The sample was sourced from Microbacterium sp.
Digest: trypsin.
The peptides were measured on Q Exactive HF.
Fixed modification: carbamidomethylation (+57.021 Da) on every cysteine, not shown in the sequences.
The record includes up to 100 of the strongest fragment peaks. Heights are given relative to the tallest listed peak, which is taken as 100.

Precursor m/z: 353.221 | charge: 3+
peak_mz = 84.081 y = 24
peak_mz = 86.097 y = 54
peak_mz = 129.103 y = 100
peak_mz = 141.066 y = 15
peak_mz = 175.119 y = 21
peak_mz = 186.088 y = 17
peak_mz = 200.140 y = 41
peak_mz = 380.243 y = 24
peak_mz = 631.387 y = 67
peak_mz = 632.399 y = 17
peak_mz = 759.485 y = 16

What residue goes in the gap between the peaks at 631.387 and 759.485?
The observed gap, 128.098, agrees with the residue mass of lysine (K), 128.095.

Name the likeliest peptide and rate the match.
ANIKSQIKR (near certain, 99%)

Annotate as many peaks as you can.
y5 631.387, immonium L/I 86.097, y3-NH3²⁺ 200.140, immonium K-NH3 84.081, y6²⁺ 380.243, y1 175.119, b2 186.088, y6 759.485

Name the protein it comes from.
Small ribosomal subunit protein bS20 (rpsT, A0A4Y3QR61, Microbacterium testaceum), residues 36 to 44; it is shared, with other genes numbering 1.

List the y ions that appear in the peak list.
y1, y5 and y6.

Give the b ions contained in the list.
b2.

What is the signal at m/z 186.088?
m/z 186.088 is b2: the first 2 residues (AN), charge 1+.